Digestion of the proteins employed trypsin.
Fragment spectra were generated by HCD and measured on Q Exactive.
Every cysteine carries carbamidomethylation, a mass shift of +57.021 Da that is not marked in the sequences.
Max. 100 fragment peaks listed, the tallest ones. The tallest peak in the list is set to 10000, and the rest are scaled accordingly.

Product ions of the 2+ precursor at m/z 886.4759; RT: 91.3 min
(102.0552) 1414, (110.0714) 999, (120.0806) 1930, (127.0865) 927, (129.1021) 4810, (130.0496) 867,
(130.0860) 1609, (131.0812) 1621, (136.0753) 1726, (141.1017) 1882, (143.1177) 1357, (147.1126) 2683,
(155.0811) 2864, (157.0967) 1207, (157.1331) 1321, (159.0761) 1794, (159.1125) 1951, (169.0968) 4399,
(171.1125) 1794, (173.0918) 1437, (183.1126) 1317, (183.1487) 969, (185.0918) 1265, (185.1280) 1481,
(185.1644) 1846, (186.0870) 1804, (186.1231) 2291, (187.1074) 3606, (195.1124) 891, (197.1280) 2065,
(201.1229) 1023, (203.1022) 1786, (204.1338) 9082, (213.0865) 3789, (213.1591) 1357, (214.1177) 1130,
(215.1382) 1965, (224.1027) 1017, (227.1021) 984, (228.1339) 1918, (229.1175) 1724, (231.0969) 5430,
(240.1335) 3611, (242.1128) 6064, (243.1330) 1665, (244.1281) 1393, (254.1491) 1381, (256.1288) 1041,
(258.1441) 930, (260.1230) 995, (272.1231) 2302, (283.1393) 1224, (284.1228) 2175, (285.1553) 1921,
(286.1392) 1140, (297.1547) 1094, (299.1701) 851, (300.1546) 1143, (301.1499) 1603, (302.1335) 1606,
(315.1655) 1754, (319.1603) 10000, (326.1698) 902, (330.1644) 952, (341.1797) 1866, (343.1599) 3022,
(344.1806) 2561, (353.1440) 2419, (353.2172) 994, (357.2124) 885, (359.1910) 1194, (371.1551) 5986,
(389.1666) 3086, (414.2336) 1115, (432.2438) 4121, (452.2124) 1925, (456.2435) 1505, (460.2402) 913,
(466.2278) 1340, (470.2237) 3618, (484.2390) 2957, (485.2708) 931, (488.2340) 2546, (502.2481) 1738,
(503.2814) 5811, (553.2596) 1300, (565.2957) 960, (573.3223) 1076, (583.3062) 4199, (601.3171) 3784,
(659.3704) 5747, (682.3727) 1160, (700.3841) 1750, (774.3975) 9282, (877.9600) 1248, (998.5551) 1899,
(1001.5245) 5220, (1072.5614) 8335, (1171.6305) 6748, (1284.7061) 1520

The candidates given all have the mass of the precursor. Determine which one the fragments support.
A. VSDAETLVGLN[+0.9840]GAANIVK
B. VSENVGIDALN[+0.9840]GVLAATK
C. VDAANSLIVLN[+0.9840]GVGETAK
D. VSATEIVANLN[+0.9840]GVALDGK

D
How many b and y ions match? 4 for A, 2 for B, 2 for C and 18 for D.

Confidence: almost certain
Peak labels: 147.11 [y1+], 204.13 [y2+], 319.16 [y3+], 432.24 [y4+], 503.28 [y5+], 659.37 [y7+], 774.40 [y8+], 1001.52 [y10+], 1072.56 [y11+], 1171.63 [y12+], 1284.71 [y13+], 187.11 [b2+], 258.14 [b3+], 359.19 [b4+], 488.23 [b5+], 601.32 [b6+], 700.38 [b7+], 998.56 [b10+], 129.10 [y1-H2O+], 130.09 [y1-NH3+], 186.12 [y2-H2O+], 301.15 [y3-H2O+], 302.13 [y3-NH3+], 414.23 [y4-H2O+], 485.27 [y5-H2O+], 169.10 [b2-H2O+], 240.13 [b3-H2O+], 341.18 [b4-H2O+], 470.22 [b5-H2O+], 583.31 [b6-H2O+], 682.37 [b7-H2O+], 159.11 [a2+], 460.24 [a5+], 573.32 [a6+], 877.96 [precursor-NH3++], 131.08 [int(SA-CO)], 143.12 [int(VA-CO)], 155.08 [int(AT-H2O)], 157.10 [int(GV)], 157.13 [int(AL-CO)], 159.08 [int(SA)], 171.11 [int(VA)], 173.09 [int(AT)], 185.13 [int(AL)], 185.16 [int(IV-CO)], 186.09 [int(AN)], 201.12 [int(LN[+0.9840]-CO)], 203.10 [int(TE-CO)], 213.09 [int(TE-H2O)], 213.16 [int(IV)], 215.14 [int(EI-CO)], 228.13 [int(NL)], 229.12 [int(LN[+0.9840])], 231.10 [int(TE)], 242.11 [int(SAT-H2O)], 243.13 [int(EI)], 260.12 [int(SAT)], 272.12 [int(N[+0.9840]GV)], 285.16 [int(VAN)], 286.14 [int(LN[+0.9840]G)], 299.17 [int(ANL)], 300.15 [int(ALD)], 326.17 [int(TEI-H2O)], 343.16 [int(NLN[+0.9840])], 344.18 [int(TEI)], 389.17 [int(SATE)], 102.06 [imm. E]